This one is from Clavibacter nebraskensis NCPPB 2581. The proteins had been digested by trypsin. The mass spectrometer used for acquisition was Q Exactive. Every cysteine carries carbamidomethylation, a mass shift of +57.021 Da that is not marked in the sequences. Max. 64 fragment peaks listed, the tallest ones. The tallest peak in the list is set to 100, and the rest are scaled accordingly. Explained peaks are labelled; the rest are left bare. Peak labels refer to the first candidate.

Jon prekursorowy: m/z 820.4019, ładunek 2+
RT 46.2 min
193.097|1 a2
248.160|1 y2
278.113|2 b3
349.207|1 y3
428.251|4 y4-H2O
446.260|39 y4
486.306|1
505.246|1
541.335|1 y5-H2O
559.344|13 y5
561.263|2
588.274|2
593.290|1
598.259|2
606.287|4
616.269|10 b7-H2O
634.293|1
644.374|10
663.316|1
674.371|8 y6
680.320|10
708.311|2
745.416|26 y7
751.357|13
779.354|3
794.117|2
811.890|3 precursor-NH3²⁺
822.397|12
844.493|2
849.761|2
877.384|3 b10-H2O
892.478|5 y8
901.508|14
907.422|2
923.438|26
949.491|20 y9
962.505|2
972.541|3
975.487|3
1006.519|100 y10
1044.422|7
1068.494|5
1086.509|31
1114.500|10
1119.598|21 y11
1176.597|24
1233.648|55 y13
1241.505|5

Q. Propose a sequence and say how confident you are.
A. GYGEGGLGGFADIPTTK - confident